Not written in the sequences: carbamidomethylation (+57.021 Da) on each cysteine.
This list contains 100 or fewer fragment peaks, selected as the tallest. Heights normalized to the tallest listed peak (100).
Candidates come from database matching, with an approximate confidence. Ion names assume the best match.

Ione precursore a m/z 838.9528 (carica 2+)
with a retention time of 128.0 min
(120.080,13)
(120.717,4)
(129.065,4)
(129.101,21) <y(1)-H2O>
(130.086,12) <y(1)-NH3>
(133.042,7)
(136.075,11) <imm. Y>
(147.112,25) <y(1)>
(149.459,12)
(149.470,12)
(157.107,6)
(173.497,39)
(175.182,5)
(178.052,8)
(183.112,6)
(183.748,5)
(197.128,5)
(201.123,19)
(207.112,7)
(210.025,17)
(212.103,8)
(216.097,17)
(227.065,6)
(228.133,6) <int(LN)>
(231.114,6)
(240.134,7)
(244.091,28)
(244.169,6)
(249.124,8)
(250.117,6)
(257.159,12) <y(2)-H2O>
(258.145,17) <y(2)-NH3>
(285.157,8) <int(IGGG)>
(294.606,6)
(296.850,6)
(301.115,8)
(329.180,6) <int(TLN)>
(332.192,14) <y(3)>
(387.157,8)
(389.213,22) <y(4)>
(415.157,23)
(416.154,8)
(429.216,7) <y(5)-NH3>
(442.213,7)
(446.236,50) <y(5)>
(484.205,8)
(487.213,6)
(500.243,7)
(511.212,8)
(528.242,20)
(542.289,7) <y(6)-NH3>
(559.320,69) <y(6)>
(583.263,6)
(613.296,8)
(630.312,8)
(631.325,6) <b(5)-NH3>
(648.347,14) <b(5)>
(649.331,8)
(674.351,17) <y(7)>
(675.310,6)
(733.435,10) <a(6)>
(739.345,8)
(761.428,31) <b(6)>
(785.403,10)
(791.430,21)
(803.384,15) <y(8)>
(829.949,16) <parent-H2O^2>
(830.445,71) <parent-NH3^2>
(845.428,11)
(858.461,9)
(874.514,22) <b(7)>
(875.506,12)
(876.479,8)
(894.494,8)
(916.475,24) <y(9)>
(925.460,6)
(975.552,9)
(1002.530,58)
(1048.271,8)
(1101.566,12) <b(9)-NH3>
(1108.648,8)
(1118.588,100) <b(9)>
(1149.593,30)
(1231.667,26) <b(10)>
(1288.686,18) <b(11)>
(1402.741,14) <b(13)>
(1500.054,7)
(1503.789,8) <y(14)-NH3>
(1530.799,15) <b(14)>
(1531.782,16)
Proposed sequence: RYTLNILEDIGGGQK
Conf.: very strong, 99%
Modified residues: none
Elemental formula: C73H121N21O24
Backbone bonds with an ion: 10 of 14
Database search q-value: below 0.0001
Protein's organism: Mus musculus
Residues whose order the peaks leave open: R1-N5
Likely also present: NEGNIFPNPEATFVK (2+, m/z 838.92): 244.091 [b(2)], 301.115 [b(3)], 415.157 [b(4)], 528.242 [b(5)], 675.310 [b(6)], 791.430 [y(7)], 1002.530 [y(9)], 1149.593 [y(10)]

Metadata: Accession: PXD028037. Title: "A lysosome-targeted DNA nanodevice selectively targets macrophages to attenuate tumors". Origin (species): Mus musculus. The digestion used trypsin. Note that the data were acquired on Orbitrap Fusion Lumos with HCD fragmentation.